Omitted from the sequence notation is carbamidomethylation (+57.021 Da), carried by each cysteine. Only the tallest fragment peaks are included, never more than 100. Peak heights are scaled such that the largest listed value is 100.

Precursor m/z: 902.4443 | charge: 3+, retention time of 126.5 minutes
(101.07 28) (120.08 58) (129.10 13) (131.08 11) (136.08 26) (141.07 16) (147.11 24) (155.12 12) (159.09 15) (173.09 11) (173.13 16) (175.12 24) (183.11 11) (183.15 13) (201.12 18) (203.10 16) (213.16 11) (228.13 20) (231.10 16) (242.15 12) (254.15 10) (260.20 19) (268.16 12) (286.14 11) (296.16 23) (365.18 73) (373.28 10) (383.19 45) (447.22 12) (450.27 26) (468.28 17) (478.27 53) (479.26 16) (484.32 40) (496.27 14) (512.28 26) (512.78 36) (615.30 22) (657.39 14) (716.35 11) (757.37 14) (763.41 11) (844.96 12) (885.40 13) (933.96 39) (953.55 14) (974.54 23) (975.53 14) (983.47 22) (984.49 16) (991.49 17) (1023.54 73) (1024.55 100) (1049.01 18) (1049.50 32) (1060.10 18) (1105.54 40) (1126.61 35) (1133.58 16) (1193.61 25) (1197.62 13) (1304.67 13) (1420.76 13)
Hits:
#1 (-17.03)-QLASILDDPEATDNDRFVAYDLLK: good, 90%
Modifications: cyclisation to pyroglutamate on the N-terminus
Monoisotopic mass: 2704.3232 Da
Explained intensity: 40%
Backbone bonds with an ion: 9 of 23
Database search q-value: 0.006
Stretches of unproven order: Q1-A3, P9-D21
Interpreted peaks: b4-H2O at 365.18 | imm(F) at 120.08 | b5-H2O at 478.27 | b4 at 383.19 | y19++ at 1105.54 | y16++ at 933.96 | y18++ 13C at 1049.50 | imm(Q) at 101.07 | imm(Y) at 136.08 | y1 at 147.11 | b3 at 296.16 | b18-H2O++ at 983.47 | y2 at 260.20 | y18++ at 1049.01 | a5 at 468.28 | y17++ at 991.49 | b5 at 496.27 | y1-H2O at 129.10 | a3 at 268.16 | y3 at 373.28

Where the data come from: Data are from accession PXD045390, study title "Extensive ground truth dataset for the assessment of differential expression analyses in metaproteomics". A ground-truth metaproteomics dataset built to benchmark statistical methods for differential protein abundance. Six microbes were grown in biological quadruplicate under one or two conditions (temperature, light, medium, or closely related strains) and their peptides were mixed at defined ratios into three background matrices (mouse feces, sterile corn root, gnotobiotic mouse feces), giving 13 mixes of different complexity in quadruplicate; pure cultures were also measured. Protease for the digest: trypsin. Acquisition: HCD on Orbitrap Exploris 480.